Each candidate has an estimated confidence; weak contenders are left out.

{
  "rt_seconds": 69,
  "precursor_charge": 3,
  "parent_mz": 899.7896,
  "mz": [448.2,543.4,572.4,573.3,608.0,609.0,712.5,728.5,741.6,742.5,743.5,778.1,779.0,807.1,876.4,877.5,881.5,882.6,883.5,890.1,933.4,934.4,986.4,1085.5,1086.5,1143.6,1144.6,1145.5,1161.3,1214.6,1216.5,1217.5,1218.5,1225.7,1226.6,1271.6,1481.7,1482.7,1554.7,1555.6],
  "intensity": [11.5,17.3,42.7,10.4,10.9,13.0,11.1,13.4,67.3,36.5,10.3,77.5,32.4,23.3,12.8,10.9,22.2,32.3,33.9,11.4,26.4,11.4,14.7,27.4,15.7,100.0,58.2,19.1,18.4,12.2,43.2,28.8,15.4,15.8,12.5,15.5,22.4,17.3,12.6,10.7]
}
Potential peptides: {"RLEEVGC[Carbamidomethyl]AAVMPLGAPIGSNQGLETK": "90%"}
Elemental formula: C114H193N33O38S2 | Theoretical neutral mass: 2696.3626 Da | Precursor mass error: -5.8 ppm | Share of listed intensity explained: 70% | Bond coverage: 10 of 25 | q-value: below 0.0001 | Residues the ladder does not order: R1-A9, P12-L13, P16-I17, S19-L23, T25-K26
Assignments: 543.4 b10^2+; 572.4 y11^2+; 608.0 y12^2+; 609.0 b11^2+; 741.6 y15^2+; 778.1 b15^2+; 807.1 y16^2+; 876.4 y8; 933.4 y9; 934.4 y9 M+1; 986.4 b9; 1085.5 b10 or y22^2+; 1143.6 y11; 1144.6 y11 M+1; 1161.3 b23^2+; 1214.6 y12; 1216.5 b11; 1217.5 b11 M+1; 1225.7 b24^2+; 1271.6 y13; 1481.7 y15; 1482.7 y15 M+1; 1554.7 b15; 1555.6 b15 M+1

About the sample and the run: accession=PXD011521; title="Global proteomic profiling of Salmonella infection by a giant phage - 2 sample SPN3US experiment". Digest: trypsin. For these measurements the instrument was LTQ Orbitrap Velos. Fragment tolerance: 0.5 m/z.